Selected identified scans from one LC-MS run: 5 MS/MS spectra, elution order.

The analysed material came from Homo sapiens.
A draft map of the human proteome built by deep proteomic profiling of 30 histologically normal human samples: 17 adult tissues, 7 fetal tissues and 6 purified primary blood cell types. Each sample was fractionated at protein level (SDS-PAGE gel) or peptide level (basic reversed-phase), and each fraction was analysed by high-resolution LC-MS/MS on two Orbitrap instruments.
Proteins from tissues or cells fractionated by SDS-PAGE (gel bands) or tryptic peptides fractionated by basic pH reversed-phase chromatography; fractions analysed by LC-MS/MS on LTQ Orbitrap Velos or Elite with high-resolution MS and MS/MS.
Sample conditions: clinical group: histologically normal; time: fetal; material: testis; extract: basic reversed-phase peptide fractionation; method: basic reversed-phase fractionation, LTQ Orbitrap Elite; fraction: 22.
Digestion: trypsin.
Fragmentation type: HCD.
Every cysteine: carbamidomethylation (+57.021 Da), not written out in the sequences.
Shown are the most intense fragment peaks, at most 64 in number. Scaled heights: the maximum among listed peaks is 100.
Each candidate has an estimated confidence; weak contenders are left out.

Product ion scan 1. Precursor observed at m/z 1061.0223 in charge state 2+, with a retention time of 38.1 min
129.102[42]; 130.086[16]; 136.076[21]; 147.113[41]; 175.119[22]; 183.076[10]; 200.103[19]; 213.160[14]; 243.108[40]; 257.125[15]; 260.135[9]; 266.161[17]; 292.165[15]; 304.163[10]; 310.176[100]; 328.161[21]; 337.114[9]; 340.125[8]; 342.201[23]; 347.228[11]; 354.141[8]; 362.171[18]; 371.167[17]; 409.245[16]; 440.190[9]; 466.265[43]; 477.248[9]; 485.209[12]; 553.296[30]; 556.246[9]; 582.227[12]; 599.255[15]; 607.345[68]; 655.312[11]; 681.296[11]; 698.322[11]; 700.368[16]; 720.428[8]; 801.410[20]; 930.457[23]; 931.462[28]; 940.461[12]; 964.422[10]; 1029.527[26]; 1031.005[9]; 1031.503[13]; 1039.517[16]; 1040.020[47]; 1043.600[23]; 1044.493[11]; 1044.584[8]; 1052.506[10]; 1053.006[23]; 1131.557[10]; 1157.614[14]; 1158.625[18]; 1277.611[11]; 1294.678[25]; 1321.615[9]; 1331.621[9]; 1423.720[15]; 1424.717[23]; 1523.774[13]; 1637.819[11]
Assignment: (carb)-AQQNNVEHKVETFSGVYK (0.99)
Formula: C92H141N27O31
Residues the ladder does not order: A1-Q2
Matched peaks: {"y(1)": 147.11, "y(2)": 310.18, "y(3)": 409.25, "y(4)": 466.27, "y(5)": 553.30, "y(6)": 700.37, "y(7)": 801.41, "y(8)": 930.46, "y(9)": 1029.53, "y(10)": 1157.61, "y(11)": 1294.68, "y(12)": 1423.72, "b(2)": 243.11, "b(3)": 371.17, "b(4)": 485.21, "b(5)": 599.26, "b(6)": 698.32, "b(8)": 964.42, "y(1)-H2O": 129.10, "y(1)-NH3": 130.09, "y(2)-H2O": 292.17, "y(16)-NH3^2": 931.46, "b(3)-NH3": 354.14, "b(5)-NH3": 582.23, "b(6)-NH3": 681.30, "precursor-NH3^2": 1052.51, "internal-QQ": 257.13, "internal-HK": 266.16, "internal-NNV": 328.16, "Imm-Y": 136.08, "precursor-NH3^2+i": 1053.01, "y(10)+i": 1158.63, "y(12)+i": 1424.72}

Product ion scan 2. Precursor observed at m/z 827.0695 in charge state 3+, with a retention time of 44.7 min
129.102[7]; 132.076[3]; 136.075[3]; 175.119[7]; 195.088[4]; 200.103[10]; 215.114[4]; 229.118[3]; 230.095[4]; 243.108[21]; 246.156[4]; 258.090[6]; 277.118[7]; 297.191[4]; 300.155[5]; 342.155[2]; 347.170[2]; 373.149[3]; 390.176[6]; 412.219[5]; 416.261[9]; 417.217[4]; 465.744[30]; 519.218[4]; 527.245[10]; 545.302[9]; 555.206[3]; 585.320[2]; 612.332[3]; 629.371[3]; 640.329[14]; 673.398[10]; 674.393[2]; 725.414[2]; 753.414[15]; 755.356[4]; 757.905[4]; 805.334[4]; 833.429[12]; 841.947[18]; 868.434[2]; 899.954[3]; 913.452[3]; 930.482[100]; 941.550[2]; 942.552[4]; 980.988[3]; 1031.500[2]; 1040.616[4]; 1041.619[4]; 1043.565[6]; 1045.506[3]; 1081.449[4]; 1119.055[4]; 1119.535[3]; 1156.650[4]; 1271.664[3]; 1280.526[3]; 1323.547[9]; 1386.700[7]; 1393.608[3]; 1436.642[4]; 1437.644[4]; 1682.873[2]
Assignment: (carb)-AQFEYDPAKDDLIPCKEAGIR (0.99)
Formula: C108H167N29O36S
Residues the ladder does not order: A1-Q2, Y5-D6, P7-A8, A18-I20
Matched peaks: {"y(1)": 175.12, "y(4)": 416.26, "y(5)": 545.30, "y(6)": 673.40, "y(7)": 833.43, "y(7)^2": 417.22, "y(8)": 930.48, "y(8)^2": 465.74, "y(9)": 1043.57, "y(10)": 1156.65, "y(11)": 1271.66, "y(12)": 1386.70, "y(13)^2": 757.91, "y(15)": 1682.87, "y(15)^2": 841.95, "y(17)^2": 980.99, "y(18)^2": 1045.51, "y(19)^2": 1119.06, "b(2)": 243.11, "b(3)": 390.18, "b(4)": 519.22, "b(11)": 1323.55, "b(12)": 1436.64, "y(8)-NH3": 913.45, "b(3)-NH3": 373.15, "a(2)": 215.11, "internal-DL": 229.12, "internal-PC-CO": 230.10, "internal-PC": 258.09, "internal-FE": 277.12, "internal-PAK": 297.19, "internal-DPAK": 412.22, "internal-PAKDD": 527.25, "internal-FEYD": 555.21, "internal-PAKDDL": 640.33, "Imm-Y": 136.08, "b(12)+i": 1437.64}

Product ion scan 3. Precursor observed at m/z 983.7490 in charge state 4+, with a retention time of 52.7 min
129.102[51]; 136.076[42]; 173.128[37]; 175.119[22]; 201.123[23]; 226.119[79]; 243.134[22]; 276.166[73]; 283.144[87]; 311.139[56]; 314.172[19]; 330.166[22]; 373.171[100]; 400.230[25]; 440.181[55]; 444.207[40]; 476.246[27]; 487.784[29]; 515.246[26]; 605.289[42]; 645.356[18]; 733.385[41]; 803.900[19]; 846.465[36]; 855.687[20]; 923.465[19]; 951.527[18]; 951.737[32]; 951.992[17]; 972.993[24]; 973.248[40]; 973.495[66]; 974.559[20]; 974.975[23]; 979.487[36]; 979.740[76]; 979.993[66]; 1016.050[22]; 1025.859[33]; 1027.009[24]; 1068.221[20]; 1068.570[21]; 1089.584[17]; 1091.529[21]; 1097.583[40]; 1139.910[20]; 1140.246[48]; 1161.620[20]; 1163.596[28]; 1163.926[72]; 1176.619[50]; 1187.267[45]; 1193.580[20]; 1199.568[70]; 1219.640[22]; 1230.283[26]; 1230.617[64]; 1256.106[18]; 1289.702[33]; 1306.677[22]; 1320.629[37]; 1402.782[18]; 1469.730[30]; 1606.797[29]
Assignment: (carb)-SLEAASEKYSEKEDKYEEEIKLLSDKLKEAETR (0.99)
Formula: C169H275N43O64
Residues the ladder does not order: S1-L2, S6-D14, E18-K21, A30-E31
Matched peaks: {"y(1)": 175.12, "y(2)": 276.17, "y(4)": 476.25, "y(5)": 605.29, "y(6)": 733.39, "y(7)": 846.47, "y(8)": 974.56, "y(8)^2": 487.78, "y(9)": 1089.58, "y(10)": 1176.62, "y(11)": 1289.70, "y(11)^2": 645.36, "y(12)": 1402.78, "y(16)^2": 951.53, "y(17)^2": 1016.05, "y(18)^2": 1097.58, "y(19)^2": 1161.62, "y(28)^3": 1139.91, "y(29)^3": 1163.60, "y(30)^3": 1187.27, "y(31)^3": 1230.28, "b(3)": 373.17, "b(4)": 444.21, "b(5)": 515.25, "b(2)-H2O": 226.12, "precursor-NH3^4": 979.49, "internal-LS-CO": 173.13, "internal-LS": 201.12, "internal-LE": 243.13, "internal-LEA": 314.17, "Imm-Y": 136.08, "precursor-NH3^4+i": 979.74, "precursor-NH3^4+2i": 979.99, "y(28)^3+i": 1140.25, "y(29)^3+i": 1163.93, "y(31)^3+i": 1230.62}

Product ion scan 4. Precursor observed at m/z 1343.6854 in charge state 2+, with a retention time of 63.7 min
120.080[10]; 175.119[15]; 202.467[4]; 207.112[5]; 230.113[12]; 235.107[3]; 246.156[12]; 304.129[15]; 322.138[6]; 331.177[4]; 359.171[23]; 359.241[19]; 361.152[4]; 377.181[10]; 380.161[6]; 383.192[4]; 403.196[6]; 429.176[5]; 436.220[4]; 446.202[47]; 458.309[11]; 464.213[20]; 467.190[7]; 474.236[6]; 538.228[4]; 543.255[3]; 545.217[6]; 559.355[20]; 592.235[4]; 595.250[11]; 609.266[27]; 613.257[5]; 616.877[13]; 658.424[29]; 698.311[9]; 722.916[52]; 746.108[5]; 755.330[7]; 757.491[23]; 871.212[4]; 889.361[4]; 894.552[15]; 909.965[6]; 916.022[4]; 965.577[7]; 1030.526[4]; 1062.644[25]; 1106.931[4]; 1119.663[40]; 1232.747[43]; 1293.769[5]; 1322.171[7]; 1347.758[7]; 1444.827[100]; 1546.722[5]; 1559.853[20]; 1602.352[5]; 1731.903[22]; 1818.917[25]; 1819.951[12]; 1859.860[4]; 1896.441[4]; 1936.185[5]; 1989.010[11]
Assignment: (carb)-VSFSYAGLSGDDPDLGPAHVVTVIAR (0.99)
Formula: C119H184N32O39
Residues the ladder does not order: V1-S2, Y5-A6, G10-D11
Matched peaks: {"y(1)": 175.12, "y(2)": 246.16, "y(3)": 359.24, "y(4)": 458.31, "y(5)": 559.36, "y(6)": 658.42, "y(7)": 757.49, "y(8)": 894.55, "y(9)": 965.58, "y(10)": 1062.64, "y(11)": 1119.66, "y(12)": 1232.75, "y(13)": 1347.76, "y(14)": 1444.83, "y(14)^2": 722.92, "y(15)": 1559.85, "y(17)": 1731.90, "y(18)": 1818.92, "y(18)^2": 909.97, "b(2)": 230.11, "b(3)": 377.18, "b(4)": 464.21, "b(6)": 698.31, "b(7)": 755.33, "b(3)-H2O": 359.17, "b(4)-H2O": 446.20, "b(5)-H2O": 609.27, "a(4)": 436.22, "internal-SF-CO": 207.11, "internal-SF": 235.11, "internal-SFS-H2O": 304.13, "internal-SFS": 322.14, "internal-PDLG": 383.19, "Imm-F": 120.08}

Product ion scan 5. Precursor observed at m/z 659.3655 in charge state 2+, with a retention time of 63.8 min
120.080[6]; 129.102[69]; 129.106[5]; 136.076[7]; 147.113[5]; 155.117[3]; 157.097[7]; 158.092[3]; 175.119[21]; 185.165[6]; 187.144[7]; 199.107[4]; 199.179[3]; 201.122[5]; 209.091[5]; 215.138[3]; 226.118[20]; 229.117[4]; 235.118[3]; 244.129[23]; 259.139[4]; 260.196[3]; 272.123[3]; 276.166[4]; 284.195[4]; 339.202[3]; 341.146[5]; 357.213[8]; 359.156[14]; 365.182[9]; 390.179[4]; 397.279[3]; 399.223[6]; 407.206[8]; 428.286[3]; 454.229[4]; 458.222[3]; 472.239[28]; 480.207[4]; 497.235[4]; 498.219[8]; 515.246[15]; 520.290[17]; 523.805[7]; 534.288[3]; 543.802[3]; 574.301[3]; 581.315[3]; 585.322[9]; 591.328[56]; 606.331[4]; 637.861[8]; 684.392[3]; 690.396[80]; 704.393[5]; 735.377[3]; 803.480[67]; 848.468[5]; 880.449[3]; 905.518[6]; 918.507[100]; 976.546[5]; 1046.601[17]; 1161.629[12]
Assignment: (carb)-LDKDIVALMTR (0.99)
Formula: C56H100N16O18S
Residues the ladder does not order: none
Matched peaks: {"y(1)": 175.12, "y(2)": 276.17, "y(3)": 407.21, "y(4)": 520.29, "y(5)": 591.33, "y(6)": 690.40, "y(7)": 803.48, "y(8)": 918.51, "y(9)": 1046.60, "y(9)^2": 523.81, "y(10)": 1161.63, "y(10)^2": 581.32, "b(1)": 157.10, "b(2)": 272.12, "b(4)": 515.25, "y(1)-NH3": 158.09, "y(2)-NH3": 259.14, "y(3)-NH3": 390.18, "y(5)-NH3": 574.30, "b(4)-H2O": 497.24, "b(4)-NH3": 498.22, "a(1)": 129.10, "a(2)": 244.13, "internal-DI-CO": 201.12, "internal-DI": 229.12, "internal-IVA": 284.20, "internal-KDI": 357.21, "internal-DKD": 359.16, "internal-IVAL": 397.28, "internal-DIVA": 399.22, "internal-DKDI": 472.24}